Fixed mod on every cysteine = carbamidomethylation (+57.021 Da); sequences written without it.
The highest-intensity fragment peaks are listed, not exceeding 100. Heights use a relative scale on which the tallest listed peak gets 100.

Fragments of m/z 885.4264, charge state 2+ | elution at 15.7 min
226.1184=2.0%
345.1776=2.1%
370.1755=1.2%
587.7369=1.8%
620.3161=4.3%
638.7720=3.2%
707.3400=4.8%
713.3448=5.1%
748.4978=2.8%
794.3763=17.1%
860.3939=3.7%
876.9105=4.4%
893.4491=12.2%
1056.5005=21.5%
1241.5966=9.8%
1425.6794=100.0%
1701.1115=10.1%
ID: ATATPSGQYVSSPYGAGR [90%]
PTMs: none
Calculated monoisotopic mass: 1768.8380 Da
Intensity explained: 91%
Cleavages seen: 7 of 17
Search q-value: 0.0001
Protein: Phosphofructokinase domain-containing protein (CHLRE_06g262900v5, A8HX70)
Species: Chlamydomonas reinhardtii
Order taken from the database: A1-T4, P5-S6, G7-Q8, P13-R18
Annotated peaks: {"b3-H2O": 226.1184, "b4": 345.1776, "internal PSGQ": 370.1755, "y6": 620.3161, "y7": 707.3400, "y14²⁺": 713.3448, "y8": 794.3763, "b9-NH3": 860.3939, "precursor-NH3²⁺": 876.9105, "y9": 893.4491, "y10": 1056.5005, "y12": 1241.5966, "y14": 1425.6794}

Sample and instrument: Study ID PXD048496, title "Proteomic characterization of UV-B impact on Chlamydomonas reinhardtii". Sample origin: Chlamydomonas reinhardtii. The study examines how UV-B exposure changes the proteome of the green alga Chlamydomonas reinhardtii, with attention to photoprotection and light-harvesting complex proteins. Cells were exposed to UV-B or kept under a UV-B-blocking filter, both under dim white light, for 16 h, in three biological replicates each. Experimental condition: material: cells, membrane-enriched pellet; treatment: control (UV-B blocked); time: 16 h; medium: High Salt Medium. Protein cleavage by trypsin. Acquired on Q Exactive HF.